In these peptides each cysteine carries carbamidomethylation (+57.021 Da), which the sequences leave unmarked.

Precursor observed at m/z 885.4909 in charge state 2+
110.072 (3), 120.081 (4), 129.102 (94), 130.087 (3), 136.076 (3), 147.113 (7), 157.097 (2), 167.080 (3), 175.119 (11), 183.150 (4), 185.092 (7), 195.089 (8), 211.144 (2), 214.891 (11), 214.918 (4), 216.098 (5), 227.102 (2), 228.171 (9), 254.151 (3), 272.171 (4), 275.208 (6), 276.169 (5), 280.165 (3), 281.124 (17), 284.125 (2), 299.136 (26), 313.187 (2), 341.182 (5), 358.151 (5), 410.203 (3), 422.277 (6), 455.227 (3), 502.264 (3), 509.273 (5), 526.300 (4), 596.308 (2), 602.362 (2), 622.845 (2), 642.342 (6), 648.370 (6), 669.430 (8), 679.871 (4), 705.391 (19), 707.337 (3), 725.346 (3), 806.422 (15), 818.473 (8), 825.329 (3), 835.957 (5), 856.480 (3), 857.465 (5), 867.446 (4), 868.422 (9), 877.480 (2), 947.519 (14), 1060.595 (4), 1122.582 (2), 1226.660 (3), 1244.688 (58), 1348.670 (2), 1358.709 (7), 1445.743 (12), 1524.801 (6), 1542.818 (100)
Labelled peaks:
147.113 y1
275.208 y2
422.277 y3
648.370 y5
705.391 y6
818.473 y7
947.519 y8
1060.595 y9
1244.688 y11
622.845 y11++
1358.709 y12
679.871 y12++
1445.743 y13
1542.818 y14
835.957 y15++
228.171 b2
526.300 b5
129.102 y1-H2O
130.087 y1-NH3
1226.660 y11-H2O
1524.801 y14-H2O
211.144 b2-NH3
509.273 b5-NH3
157.097 int. PS-CO
167.080 int. PS-H2O
185.092 int. PS
227.102 int. PE
276.169 int. FK
281.124 int. PSN-H2O
284.125 int. GPE
299.136 int. PSN
313.187 int. KPS
502.264 int. PEFK
120.081 imm. F
Rank 1: VKPSNPSIELGPEFKK
Reliability: firm
Calculated mass: 1768.9723 Da
Mass error: -2.9 ppm
Matched intensity: 76%
Bonds covered: 13 of 15
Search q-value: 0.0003
Taxon: Brachypodium distachyon

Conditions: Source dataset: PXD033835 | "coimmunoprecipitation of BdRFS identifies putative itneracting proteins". The sample was prepared from Brachypodium distachyon. Experimental condition: material: leaf; health: healthy; extract: co-immunoprecipitation eluate, in-gel trypsin digest. Enzyme: trypsin. Acquisition was done on Q Exactive HF. The software merged each recognised isotope cluster into one peak at charge 1.